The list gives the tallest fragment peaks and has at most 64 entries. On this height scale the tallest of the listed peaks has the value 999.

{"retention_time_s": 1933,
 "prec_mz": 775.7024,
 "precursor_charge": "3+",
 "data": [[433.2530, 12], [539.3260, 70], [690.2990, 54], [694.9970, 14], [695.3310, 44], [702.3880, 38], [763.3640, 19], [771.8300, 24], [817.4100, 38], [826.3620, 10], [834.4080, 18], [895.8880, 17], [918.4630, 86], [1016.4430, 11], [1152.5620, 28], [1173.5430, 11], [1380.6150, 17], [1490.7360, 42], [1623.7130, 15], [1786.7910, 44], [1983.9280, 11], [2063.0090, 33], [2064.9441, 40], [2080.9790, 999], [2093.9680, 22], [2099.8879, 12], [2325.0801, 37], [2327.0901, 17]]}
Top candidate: MIPSKPMC(cam)VESFTDYPPLGR
Est. probability: 90%
PTMs: carbamidomethylation on C8
Formula: C103H161N25O30S3
Calculated monoisotopic mass: 2324.1003 Da
Precursor mass error: -6.4 ppm
Explained intensity: 76%
Bonds covered: 8 of 19
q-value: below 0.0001
Protein match: Elongation factor 1-alpha (PDIGIT_LOCUS6893, A0A9W4XJF6)
Protein positions: 401-420
Precursor neutral mass: 2324.085 Da
Annotation: y5 (539.3260); y6 (702.3880); y7 (817.4100); y8 (918.4630); y10 (1152.5620); b10 (1173.5430); b14 (1623.7130); b15 (1786.7910); y17 (1983.9280); y18 (2080.9790); b18 (2093.9680)

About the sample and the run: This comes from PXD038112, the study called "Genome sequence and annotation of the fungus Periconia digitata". This one is from Periconia digitata. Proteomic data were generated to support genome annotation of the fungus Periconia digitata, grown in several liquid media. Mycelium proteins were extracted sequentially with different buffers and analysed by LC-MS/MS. Sample details: strain: Y3 (CNCM I-4278); material: mycelium. Proteins were proteolysed with trypsin. Mass spectrometer: timsTOF Pro.